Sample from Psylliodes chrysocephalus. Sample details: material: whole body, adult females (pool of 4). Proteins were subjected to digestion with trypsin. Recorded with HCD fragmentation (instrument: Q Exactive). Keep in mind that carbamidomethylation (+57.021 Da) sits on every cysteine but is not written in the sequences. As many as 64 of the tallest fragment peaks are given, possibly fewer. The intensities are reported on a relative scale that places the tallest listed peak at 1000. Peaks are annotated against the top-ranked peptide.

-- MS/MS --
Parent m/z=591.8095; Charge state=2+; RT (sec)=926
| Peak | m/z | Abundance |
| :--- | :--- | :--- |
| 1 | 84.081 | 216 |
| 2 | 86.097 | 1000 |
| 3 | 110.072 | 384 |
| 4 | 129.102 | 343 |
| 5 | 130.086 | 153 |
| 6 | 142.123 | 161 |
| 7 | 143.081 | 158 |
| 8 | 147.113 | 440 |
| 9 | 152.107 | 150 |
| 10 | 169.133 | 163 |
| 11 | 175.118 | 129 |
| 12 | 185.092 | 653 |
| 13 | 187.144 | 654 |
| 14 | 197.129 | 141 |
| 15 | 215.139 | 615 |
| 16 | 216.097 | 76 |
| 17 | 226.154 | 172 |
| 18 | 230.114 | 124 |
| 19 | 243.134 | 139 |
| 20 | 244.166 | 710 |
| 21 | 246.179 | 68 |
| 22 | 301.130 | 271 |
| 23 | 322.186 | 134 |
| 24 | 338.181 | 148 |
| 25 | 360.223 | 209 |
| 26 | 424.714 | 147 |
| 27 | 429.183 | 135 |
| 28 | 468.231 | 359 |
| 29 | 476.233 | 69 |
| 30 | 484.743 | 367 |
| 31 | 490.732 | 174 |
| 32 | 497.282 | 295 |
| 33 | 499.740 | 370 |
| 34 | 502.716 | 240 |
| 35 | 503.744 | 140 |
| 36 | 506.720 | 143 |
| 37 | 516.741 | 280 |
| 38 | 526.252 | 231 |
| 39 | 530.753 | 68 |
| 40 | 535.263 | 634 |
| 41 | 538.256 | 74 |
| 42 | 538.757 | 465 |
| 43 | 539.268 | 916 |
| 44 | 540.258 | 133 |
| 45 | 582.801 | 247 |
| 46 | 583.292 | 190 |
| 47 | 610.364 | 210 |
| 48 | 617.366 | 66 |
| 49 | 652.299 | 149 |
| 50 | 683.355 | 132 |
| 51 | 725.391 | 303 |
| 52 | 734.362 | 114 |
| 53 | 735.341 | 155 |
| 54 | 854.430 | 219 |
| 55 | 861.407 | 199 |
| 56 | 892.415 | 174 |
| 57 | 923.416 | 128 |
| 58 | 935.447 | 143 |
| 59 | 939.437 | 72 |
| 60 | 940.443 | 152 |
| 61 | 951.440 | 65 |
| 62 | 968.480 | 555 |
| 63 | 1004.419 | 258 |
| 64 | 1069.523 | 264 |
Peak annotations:
ion	m/z
y1 +K	147.113
y2 +V	246.179
y3 +N	360.223
y4 +H	497.282
y5 +I	610.364
y6 +D	725.391
y7 +E	854.430
y8 +N	968.480
y8++	484.743
y9 +T	1069.523
y9++	535.263
b2 +LT	215.139
y1-H2O	129.102
y1-NH3	130.086
y8-NH3	951.440
y8-NH3++	476.233
y9-H2O++	526.252
b2-H2O	197.129
a2	187.144
parent-H2O++	582.801
parent-NH3++	583.292
internal TN	216.097
immonium K-NH3	84.081
immonium L/I	86.097
immonium H	110.072
Candidate sequences:
- LTNEDIHNVK | secure
Mods: none
Chemical formula: C50H83N15O18
Precursor error: +0.3 ppm
Intensity explained: 48%
Backbone bonds with an ion: 9 of 9
Source protein: Pesticidal crystal protein domain-containing protein (PSYICH_LOCUS13153, A0A9P0D2R2)
Residues: 271-280
Protein's organism: Psylliodes chrysocephalus